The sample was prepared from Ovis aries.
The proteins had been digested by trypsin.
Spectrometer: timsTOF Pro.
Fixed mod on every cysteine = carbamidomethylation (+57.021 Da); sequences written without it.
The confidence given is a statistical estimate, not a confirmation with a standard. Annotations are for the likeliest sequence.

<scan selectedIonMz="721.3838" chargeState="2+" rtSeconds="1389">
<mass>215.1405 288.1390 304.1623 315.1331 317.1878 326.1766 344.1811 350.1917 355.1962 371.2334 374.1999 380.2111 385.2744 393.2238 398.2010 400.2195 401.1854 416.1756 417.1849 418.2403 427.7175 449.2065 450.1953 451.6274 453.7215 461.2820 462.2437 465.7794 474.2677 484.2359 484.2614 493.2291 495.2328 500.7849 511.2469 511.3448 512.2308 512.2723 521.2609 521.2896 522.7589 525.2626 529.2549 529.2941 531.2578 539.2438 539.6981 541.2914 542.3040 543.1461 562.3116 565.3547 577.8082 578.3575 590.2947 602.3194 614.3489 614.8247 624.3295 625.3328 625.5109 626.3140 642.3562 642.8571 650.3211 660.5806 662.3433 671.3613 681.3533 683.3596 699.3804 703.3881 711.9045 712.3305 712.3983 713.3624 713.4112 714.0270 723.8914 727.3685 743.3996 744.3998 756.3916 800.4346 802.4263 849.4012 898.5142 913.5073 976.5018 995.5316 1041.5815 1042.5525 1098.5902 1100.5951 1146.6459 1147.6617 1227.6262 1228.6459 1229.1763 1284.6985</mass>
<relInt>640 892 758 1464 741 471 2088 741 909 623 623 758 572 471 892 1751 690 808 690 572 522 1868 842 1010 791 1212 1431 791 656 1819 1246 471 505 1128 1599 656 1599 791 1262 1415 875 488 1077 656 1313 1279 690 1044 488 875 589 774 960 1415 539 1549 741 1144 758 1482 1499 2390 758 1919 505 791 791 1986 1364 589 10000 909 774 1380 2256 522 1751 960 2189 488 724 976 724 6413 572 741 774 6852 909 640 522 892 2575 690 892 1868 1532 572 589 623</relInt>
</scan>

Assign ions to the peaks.
304.16 [y2 +ER]; 474.27 [y4 +AV]; 602.32 [y5 +Q]; 699.38 [y6 +P]; 350.19 [y6²⁺]; 800.43 [y7 +T]; 913.51 [y8 +L]; 1041.58 [y9 +Q]; 521.29 [y9²⁺]; 1098.59 [y10 +G]; 1227.63 [y11 +E]; 215.14 [b2 +TL]; 344.18 [b3 +E]; 529.25 [b5 +GQ]; 642.36 [b6 +L]; 743.40 [b7 +T]; 541.29 [y10-NH3²⁺]; 662.34 [y12-NH3²⁺]; 326.18 [b3-H2O]; 511.25 [b5-H2O]; 512.23 [b5-NH3]; 624.33 [b6-H2O]; 614.35 [a6]; 315.13 [int(EGQ)]; 398.20 [int(TPQA)]; 400.22 [int(GQLT)]

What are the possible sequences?
1. TLEGQLTPQAVER: near certain